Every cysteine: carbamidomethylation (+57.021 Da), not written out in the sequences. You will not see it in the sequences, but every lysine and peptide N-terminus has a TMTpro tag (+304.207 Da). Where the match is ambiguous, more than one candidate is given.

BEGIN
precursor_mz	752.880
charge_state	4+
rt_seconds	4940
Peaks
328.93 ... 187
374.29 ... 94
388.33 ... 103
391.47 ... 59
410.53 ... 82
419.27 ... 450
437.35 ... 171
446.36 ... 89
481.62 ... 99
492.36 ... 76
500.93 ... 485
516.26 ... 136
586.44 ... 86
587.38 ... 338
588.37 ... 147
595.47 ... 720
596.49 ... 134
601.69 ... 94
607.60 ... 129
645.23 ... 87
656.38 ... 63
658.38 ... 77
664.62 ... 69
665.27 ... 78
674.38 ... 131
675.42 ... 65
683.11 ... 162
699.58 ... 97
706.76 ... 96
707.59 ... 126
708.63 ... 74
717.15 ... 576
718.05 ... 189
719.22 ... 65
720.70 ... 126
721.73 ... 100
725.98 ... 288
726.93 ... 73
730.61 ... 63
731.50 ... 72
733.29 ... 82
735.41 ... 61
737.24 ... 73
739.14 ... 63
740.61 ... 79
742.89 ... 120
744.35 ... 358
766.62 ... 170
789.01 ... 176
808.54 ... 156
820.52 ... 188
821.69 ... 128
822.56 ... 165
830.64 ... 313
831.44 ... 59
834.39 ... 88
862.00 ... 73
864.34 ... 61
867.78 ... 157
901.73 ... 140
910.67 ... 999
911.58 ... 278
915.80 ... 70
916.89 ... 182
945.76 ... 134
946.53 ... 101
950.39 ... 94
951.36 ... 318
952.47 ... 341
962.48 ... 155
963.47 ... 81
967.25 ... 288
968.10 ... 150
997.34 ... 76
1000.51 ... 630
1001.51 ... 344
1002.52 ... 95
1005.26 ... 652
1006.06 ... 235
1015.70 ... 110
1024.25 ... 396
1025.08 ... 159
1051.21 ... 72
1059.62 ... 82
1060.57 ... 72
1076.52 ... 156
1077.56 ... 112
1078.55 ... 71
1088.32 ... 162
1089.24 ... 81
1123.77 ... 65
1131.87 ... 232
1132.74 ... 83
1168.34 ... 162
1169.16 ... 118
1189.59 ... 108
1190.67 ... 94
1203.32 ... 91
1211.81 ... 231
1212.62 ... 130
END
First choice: NPACSGANICQVKPNDQHFSR, very strong, 99%
Modified residues: only the fixed ones
Chemical formula: C114[13C]14H204N36[15N]4O39S2
Source protein: Cation-independent mannose-6-phosphate receptor (IGF2R, P11717)
Neutral mass: 3007.491 Da
Explained peaks: 674.38 is y_5, 1000.51 is y_8, 500.93 is y_8++, 717.15 is y_9++, 766.62 is y_10++, 830.64 is y_11++, 910.67 is y_12++, 967.25 is y_13++, 1024.25 is y_14++, 1088.32 is y_16++, 1131.87 is y_17++, 1211.81 is y_18++, 864.34 is y_20+++, 419.27 is b_1, 516.26 is b_2, 587.38 is b_3, 834.39 is b_5, 962.48 is b_7, 1076.52 is b_8, 1189.59 is b_9, 595.47 is b_9++, 789.01 is b_12++, 1005.26 is b_13++, 1168.34 is b_16++, 656.38 is y_5-H2O, 1059.62 is y_15++ or b_8-NH3, 588.37 is b_3 13C, 963.47 is b_7 13C, 1001.51 is y_8 13C, 1077.56 is b_8 13C, 1190.67 is b_9 13C

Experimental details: Species of origin: Homo sapiens. Sample conditions: strain: HEK293A; material: cells; extract: streptavidin pulldown of biotinylated proteins; multiplexed conditions: Galphaq(Q209L)-TurboID, Galphaq(wild type)-TurboID, TurboID-CaaX control. Proteins were proteolysed with trypsin. Tandem mass spectra were obtained on Orbitrap Fusion by means of CID fragmentation. Low-resolution MS/MS; allow 0.5 m/z on fragment masses.